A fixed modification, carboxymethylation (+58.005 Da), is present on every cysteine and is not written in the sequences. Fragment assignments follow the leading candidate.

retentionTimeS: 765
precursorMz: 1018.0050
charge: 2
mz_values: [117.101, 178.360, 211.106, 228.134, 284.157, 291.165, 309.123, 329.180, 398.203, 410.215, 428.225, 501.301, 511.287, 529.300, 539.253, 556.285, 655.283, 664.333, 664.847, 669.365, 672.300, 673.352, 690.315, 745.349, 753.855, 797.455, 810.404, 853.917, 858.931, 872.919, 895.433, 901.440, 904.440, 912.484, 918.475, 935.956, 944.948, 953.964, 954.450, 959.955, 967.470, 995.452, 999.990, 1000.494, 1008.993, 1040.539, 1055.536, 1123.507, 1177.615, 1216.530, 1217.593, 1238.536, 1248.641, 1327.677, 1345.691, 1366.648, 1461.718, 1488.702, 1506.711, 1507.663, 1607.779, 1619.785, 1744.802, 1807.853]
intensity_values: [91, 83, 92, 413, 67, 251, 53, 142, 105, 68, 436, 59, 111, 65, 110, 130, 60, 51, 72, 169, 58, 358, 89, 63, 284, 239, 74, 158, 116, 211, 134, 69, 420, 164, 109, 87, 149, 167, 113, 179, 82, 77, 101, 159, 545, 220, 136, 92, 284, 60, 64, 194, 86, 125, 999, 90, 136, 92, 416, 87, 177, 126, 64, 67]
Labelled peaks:
291.165 → y3
428.225 → y4
556.285 → y5
669.365 → y6
797.455 → y7
912.484 → y8
1040.539 → y9
1177.615 → y10
1248.641 → y11
1345.691 → y12
673.352 → y12(2+)
1506.711 → y13
753.855 → y13(2+)
1619.785 → y14
810.404 → y14(2+)
853.917 → y15(2+)
1807.853 → y16
904.440 → y16(2+)
228.134 → b2
329.180 → b3
529.300 → b5
690.315 → b6
995.452 → b9
1123.507 → b10
1238.536 → b11
1366.648 → b12
1607.779 → b14
872.919 → b15(2+)
901.440 → b16(2+)
944.948 → b17(2+)
410.215 → y4-H2O
539.253 → y5-NH3
1327.677 → y12-H2O
664.847 → y12-NH3(2+)
1488.702 → y13-H2O
745.349 → y13-NH3(2+)
895.433 → y16-H2O(2+)
959.955 → y17-NH3(2+)
211.106 → b2-NH3
398.203 → b4-H2O
511.287 → b5-H2O
672.300 → b6-H2O
1461.718 → b13-H2O
935.956 → b17-H2O(2+)
501.301 → a5
1008.993 → parent-H2O(2+)
Best match: VQTSLCPAHQDKLQHGSK (0.99)
Molecular formula: C85H139N27O29S; Calculated monoisotopic mass: 2033.9953 Da; Matched intensity: 84%; Backbone bonds with an ion: 16 of 17; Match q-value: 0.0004; From protein: Semenogelin-1 (SEMG1, P04279); Position in protein: 234-251; Taxon: Homo sapiens; Residues the ladder does not order: V1-Q2

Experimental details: The sample was sourced from Homo sapiens. Recorded for this sample: material: sperm; extract: acid-extracted protamines, gel bands of protamine 1 and 2. The protease used was trypsin. Acquisition was done on Orbitrap Fusion Lumos.